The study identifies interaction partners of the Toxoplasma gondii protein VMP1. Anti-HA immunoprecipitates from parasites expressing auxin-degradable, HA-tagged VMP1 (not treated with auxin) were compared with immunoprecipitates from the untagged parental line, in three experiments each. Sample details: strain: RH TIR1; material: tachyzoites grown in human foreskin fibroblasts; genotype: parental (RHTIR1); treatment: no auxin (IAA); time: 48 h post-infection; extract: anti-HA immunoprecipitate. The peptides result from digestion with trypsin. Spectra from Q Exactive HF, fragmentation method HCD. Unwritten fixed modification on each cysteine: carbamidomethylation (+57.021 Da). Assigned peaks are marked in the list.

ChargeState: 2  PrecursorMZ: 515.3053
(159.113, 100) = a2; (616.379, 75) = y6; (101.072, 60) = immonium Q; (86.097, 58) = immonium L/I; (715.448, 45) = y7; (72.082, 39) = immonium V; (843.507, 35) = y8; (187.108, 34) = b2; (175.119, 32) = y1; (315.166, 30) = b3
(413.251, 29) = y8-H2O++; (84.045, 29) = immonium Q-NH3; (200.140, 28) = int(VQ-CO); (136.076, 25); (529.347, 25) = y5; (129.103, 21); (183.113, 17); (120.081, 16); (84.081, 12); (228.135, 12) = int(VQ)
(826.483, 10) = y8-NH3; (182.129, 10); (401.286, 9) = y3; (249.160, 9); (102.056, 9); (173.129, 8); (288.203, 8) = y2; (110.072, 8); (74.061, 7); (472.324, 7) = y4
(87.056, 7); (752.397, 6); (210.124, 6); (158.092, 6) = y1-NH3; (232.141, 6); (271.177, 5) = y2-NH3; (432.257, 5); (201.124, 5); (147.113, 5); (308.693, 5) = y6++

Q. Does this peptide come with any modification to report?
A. No reportable modification.

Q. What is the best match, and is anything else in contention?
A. SVQVSGALLR
Confidence in the match: confident
Other contenders: none

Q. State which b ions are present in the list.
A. b2 and b3.

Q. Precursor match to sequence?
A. Expected m/z 515.3062; deviation -1.7 ppm.

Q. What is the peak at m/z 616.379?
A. The identity of the m/z 616.379 peak is y6: the last 6 residues (SGALLR), charge 1+.